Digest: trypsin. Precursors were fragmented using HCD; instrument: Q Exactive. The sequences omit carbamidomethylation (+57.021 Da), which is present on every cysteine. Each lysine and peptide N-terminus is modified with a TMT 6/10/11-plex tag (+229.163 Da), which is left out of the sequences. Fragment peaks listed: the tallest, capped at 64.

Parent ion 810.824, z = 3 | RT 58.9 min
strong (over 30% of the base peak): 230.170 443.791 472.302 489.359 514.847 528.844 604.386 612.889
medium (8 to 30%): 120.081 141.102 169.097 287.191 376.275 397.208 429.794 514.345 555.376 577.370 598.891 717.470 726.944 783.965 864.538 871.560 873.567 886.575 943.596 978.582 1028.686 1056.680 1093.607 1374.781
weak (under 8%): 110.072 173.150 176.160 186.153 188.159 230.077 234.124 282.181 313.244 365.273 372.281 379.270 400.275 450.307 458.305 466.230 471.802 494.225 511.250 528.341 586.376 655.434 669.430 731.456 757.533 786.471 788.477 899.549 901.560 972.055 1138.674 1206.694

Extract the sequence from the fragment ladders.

Precursor record: m/z 810.824 | charge 3+ | neutral mass 2429.450 Da.

For the y series, read from the C-terminus and start from water plus a proton (19.018):
y2 489.359: +470.341 = perhaps K(+229.16) + L/I (order unknown)
y3 604.386: +115.027 = D
y4 717.470: +113.084 = L/I
y5 864.538: +147.068 = F
y6 978.582: +114.044 = N
y7 1093.607: +115.025 = D
y8 1206.694: +113.087 = L/I
y10 1374.781: +168.087 = perhaps A + P (order unknown)
Last y -> MH+ (whole peptide): 1055.68 = residues not identified by this step

The b-ion series, read from the N-terminus, with a start of 1.007 (one proton):
b1 287.191: +286.184 = G with the terminal +229.16
b2 400.275: +113.084 = L/I
b3 757.533: +357.258 = K(+229.16)
b4 886.575: +129.042 = E
b5 943.596: +57.021 = G
b6 1056.680: +113.084 = L/I

Sequence with mass gaps: GLKEGL[168.087]LDNFLD[470.341]. L is written for L/I.

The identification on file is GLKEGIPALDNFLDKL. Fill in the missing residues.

168.087 Da is PA, whose residues add up to 168.090.
470.341 Da is K[TMT6plex]L, whose residues add up to 470.342.
Total: 2429.450 Da calculated, 2429.450 Da from the precursor.

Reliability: firm
Annotation: immonium F = 120.081; int PA-CO = 141.102; int PA = 169.097; int DN = 230.077; tag ion = 230.170; int IPA = 282.181; b1 = 287.191; a2 = 372.281; b3(2+) = 379.270; int EGIP = 397.208; b2 = 400.275; b4(2+) = 443.791; b5(2+) = 472.302; y2 = 489.359; int PALDN = 511.250; b6(2+) = 528.844; b7(2+) = 577.370; y3-H2O = 586.376; y3 = 604.386; b8(2+) = 612.889; b9(2+) = 669.430; y4 = 717.470; b10(2+) = 726.944; b3 = 757.533; b11(2+) = 783.965; y5 = 864.538; b4 = 886.575; b5 = 943.596; y6 = 978.582; a6 = 1028.686; b6 = 1056.680; y7 = 1093.607; y8 = 1206.694; y10 = 1374.781